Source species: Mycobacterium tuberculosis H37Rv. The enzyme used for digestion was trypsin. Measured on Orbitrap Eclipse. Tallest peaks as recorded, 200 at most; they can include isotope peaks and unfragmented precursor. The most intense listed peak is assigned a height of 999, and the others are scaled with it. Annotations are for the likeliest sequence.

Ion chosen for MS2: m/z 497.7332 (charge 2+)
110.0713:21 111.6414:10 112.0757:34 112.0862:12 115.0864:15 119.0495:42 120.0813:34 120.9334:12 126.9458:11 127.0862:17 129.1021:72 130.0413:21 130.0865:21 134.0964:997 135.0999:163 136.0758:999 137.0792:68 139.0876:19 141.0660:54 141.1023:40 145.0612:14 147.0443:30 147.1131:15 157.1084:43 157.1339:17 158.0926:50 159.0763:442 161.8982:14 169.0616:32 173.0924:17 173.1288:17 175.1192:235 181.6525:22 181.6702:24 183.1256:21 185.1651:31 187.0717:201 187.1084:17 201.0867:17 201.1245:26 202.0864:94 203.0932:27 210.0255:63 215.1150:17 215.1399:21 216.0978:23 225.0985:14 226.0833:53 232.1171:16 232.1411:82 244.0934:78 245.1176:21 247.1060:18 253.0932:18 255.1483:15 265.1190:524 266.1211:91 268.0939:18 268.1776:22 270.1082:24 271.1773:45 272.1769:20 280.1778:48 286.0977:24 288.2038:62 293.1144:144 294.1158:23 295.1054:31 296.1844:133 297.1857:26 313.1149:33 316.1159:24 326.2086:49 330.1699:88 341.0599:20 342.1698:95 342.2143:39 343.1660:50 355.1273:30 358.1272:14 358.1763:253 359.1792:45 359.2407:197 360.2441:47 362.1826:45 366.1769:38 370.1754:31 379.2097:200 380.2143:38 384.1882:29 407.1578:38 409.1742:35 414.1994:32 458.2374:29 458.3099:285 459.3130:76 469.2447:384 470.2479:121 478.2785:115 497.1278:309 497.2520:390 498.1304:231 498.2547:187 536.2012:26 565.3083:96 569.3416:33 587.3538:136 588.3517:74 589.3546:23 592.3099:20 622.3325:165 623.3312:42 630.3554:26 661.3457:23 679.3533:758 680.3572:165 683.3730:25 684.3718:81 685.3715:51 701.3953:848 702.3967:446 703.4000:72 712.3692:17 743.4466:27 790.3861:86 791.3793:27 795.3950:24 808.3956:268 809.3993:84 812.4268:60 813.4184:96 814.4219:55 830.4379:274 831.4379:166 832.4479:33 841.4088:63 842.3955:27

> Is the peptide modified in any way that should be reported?
No, nothing to report.

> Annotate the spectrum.
175.1192 -> y1 | 232.1411 -> y2 | 379.2097 -> y3 | 478.2785 -> y4 | 565.3083 -> y5 | 622.3325 -> y6 | 679.3533 -> y7 | 808.3956 -> y8 | 187.0717 -> b2 | 316.1159 -> b3 | 157.1084 -> y1-H2O | 158.0926 -> y1-NH3 | 215.1150 -> y2-NH3 | 362.1826 -> y3-NH3 | 661.3457 -> y7-H2O | 790.3861 -> y8-H2O | 169.0616 -> b2-H2O | 355.1273 -> b4-H2O | 159.0763 -> a2 | 226.0833 -> internal EGG-H2O | 244.0934 -> internal EGG | 112.0862 -> imm R-NH3 | 120.0813 -> imm F | 380.2143 -> y3 M+1 | 623.3312 -> y6 M+1 | 680.3572 -> y7 M+1 | 809.3993 -> y8 M+1

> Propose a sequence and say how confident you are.
DAEGGSVFGR, 99%
Another precursor seems to contribute: YENEVALR, 2+, precursor 497.25. Ions: 288.2038 -> y2 | 293.1144 -> b2 | 359.2407 -> y3 | 407.1578 -> b3 | 458.3099 -> y4 | 536.2012 -> b4 | 587.3538 -> y5 | 701.3953 -> y6 | 830.4379 -> y7